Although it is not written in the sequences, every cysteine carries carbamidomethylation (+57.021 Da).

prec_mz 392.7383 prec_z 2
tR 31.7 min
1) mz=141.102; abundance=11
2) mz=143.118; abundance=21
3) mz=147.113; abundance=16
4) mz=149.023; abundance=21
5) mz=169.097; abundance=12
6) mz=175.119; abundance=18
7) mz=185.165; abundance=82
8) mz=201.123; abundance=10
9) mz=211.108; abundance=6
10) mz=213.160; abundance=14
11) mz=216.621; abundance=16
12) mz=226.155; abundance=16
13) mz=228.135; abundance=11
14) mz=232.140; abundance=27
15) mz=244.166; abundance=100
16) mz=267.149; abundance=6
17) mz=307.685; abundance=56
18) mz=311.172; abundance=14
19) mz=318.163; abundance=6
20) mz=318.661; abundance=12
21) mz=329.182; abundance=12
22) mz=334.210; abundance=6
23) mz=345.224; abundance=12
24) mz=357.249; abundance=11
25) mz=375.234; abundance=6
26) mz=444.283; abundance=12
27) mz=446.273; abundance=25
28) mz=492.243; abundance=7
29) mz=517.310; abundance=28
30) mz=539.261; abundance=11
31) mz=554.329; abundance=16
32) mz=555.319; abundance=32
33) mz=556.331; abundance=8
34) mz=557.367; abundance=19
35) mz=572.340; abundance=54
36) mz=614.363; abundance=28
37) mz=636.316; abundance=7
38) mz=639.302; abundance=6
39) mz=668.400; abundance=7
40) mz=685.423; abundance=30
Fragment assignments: a2 (143.12) | y1 (175.12) | y6++ (307.69) | y3 (375.23) | y4 (446.27) | y5 (517.31) | y6 (614.36)
Candidate: GLPAATVR
Confidence: 99%
Also possible: none close
Monoisotopic mass: 783.4603 Da | Matched intensity: 22% | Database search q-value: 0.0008 | From protein: Prosaposin (PSAP, P26779) | Neutral mass: 783.462 Da | Order taken from the database: G1-L2, T6-V7

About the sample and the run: Sample origin: Bos taurus. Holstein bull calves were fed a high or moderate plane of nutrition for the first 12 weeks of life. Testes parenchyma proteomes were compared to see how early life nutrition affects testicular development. The sample: material: testes parenchyma. Proteolysis: trypsin. Run on Q Exactive, fragmented with HCD.